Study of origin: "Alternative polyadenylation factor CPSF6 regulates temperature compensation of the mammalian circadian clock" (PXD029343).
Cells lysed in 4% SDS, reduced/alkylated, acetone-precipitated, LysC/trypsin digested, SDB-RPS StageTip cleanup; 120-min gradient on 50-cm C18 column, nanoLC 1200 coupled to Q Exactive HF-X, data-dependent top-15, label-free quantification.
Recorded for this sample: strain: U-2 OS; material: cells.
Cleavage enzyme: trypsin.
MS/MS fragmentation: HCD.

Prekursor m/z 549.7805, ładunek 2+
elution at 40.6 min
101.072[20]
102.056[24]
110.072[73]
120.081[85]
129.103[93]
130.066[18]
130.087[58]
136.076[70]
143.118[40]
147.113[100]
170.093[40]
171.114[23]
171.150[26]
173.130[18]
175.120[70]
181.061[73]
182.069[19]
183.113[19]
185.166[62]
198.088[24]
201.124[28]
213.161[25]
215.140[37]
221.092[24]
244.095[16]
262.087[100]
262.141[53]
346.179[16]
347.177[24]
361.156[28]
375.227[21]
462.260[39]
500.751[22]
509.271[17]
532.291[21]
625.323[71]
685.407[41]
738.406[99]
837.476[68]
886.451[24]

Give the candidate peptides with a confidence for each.
NM(+15.99)VIYSIDK
Conf.: 99%

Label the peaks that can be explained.
129.103 (y1-H2O), 130.087 (y1-NH3), 136.076 (immonium Y), 147.113 (y1), 173.130 (int(SI-CO)), 183.113 (int(SI-H2O)), 185.166 (int(VI-CO)), 198.088 (b2-CH4SO), 201.124 (int(SI)), 213.161 (int(VI)), 262.087 (b2), 262.141 (y2), 361.156 (b3), 375.227 (y3), 462.260 (y4), 625.323 (y5), 738.406 (y6), 837.476 (y7)